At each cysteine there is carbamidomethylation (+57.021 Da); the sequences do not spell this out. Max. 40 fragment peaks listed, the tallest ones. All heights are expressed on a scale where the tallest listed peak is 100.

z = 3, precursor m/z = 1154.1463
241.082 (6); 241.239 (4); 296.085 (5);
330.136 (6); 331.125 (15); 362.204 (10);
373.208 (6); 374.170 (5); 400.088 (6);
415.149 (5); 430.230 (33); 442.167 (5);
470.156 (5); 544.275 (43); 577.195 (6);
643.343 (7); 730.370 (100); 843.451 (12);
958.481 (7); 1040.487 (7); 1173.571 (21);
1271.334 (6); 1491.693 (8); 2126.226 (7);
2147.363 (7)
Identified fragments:
331.125 → b3+
373.208 → y3+
430.230 → y4+
544.275 → y5+
643.343 → y6+
730.370 → y7+
843.451 → y8+
958.481 → y9+
1173.571 → y11+
Top candidate: NSEESSSSSEDTNNATDTNTSESQDISVNGPEK
Posterior probability: 90%
Modifications: none
Molecular formula: C132H210N40O69
Calculated mass: 3459.4153 Da
Bond coverage: 9 of 32
Observed mass: 3459.417 Da
Residues the ladder does not order: N1-E3, E4-E22, S23-Q24, P31-K33

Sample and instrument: Proteomics-type runs of Bacillus samples. Conditions of this sample: organism: Bacillus sp. Proteins were cut into peptides with trypsin.